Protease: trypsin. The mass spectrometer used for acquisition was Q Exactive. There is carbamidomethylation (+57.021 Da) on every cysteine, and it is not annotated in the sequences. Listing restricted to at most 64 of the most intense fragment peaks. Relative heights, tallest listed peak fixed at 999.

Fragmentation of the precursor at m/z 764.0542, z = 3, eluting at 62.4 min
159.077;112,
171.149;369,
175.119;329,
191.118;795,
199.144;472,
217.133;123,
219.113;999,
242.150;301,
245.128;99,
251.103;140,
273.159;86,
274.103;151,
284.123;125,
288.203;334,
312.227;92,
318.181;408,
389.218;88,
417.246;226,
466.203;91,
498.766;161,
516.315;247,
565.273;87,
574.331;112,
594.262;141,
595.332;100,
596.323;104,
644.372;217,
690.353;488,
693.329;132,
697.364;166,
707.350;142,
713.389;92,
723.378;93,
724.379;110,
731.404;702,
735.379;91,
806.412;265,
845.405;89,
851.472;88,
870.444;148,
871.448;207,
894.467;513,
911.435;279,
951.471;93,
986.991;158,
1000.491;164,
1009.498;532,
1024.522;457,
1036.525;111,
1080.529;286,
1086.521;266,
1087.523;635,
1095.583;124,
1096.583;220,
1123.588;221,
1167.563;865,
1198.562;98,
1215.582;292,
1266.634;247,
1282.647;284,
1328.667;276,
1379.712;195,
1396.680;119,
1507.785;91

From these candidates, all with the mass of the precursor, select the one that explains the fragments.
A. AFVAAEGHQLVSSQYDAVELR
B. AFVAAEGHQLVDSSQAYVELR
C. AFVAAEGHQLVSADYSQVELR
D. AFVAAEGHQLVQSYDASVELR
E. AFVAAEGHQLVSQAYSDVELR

AFVAAEGHQLVSADYSQVELR, listed as C.

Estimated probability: 0.99
Fragment assignments: {"159.077": "internal-SA", "175.119": "y1", "191.118": "a2", "219.113": "b2", "242.150": "internal-QL", "251.103": "internal-YS", "274.103": "internal-SAD", "288.203": "y2", "318.181": "b3", "389.218": "b4", "417.246": "y3", "516.315": "y4", "644.372": "y5", "713.389": "y6-H2O", "731.404": "y6", "894.467": "y7", "911.435": "b9", "951.471": "y17^2", "986.991": "y18^2", "1009.498": "y8", "1024.522": "b10", "1036.525": "y19^2", "1080.529": "y9", "1123.588": "b11", "1167.563": "y10", "1266.634": "y11", "1379.712": "y12", "1396.680": "b14", "1507.785": "y13"}
Further peaks fit a co-eluting peptide: VVLQSEFQATTFR/2 at m/z 763.40, with b2 199.144, b3 312.227, y6 723.378, y7 870.444, y9 1086.521